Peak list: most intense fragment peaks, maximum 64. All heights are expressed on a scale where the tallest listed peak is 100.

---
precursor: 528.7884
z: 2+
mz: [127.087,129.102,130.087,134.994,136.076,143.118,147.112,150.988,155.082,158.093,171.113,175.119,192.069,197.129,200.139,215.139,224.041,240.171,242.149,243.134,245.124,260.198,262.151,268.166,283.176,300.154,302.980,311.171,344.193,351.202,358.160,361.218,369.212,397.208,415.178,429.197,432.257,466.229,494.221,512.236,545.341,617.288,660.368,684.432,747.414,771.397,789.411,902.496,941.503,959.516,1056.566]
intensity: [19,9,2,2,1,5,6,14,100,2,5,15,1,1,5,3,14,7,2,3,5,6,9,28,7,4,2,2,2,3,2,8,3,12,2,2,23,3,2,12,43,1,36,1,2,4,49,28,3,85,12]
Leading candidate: PGLEDLAVSR
How sure: fairly high
Modifications: none; Elemental formula: C45H77N13O16; Calculated monoisotopic mass: 1055.5611 Da; Observed mass: 1055.562 Da
Fragment annotation: b2 = 155.082, y9 = 959.516, y7 = 789.411, y5 = 545.341, y6 = 660.368, y8 = 902.496, b3 = 268.166, y4 = 432.257, a2 = 127.087, y1 = 175.119, b4 = 397.208, b5 = 512.236, p = 1056.566, y2 = 262.151, y3 = 361.218, a3 = 240.171, int(GL-CO) = 143.118, int(GL) = 171.113, y2-NH3 = 245.124, y7-H2O = 771.397, int(GLE) = 300.154, int(LE) = 243.134, a4 = 369.212, int(LE-CO) = 215.139, y9-H2O = 941.503, y3-NH3 = 344.193, int(EDLA) = 429.197, b5-H2O = 494.221, y1-NH3 = 158.093, int(LED) = 358.160

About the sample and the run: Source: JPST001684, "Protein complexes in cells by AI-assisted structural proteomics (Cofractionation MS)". Biological source: Bacillus subtilis subsp. subtilis str. 168. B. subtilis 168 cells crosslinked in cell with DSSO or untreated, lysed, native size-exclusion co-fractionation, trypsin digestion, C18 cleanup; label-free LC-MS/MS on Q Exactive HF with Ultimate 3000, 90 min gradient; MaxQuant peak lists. The digestion used trypsin.